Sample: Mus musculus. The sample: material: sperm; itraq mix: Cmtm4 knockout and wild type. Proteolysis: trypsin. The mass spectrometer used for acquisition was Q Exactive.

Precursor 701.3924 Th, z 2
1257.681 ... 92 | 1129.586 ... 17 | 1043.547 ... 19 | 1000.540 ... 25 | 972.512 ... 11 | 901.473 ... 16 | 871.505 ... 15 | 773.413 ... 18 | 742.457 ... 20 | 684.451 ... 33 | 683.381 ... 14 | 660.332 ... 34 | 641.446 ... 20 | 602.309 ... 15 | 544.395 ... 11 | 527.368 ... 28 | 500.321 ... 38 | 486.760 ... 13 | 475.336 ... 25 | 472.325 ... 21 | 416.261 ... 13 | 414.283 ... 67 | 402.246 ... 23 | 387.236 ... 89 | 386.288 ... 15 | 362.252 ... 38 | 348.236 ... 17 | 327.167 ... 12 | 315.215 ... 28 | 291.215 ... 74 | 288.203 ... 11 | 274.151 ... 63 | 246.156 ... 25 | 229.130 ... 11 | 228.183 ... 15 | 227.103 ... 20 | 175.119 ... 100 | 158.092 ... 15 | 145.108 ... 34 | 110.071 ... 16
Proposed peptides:
  (itraq4)-KEEELQAALAR: 80%
  K(itraq4)EEELQAALAR: 20%
Localization is not certain.
Ion assignments for the leading candidate: y1 (175.119), b4 (660.332), tag ion (145.108), y2 (246.156), y9 (1000.540), b2 (402.246), y7 (742.457), b8 (1043.547), b5 (773.413), y10 (1129.586), b6 (901.473), y8 (871.505), y1-NH3 (158.092), b7++ (486.760), y2-NH3 (229.130), b7 (972.512)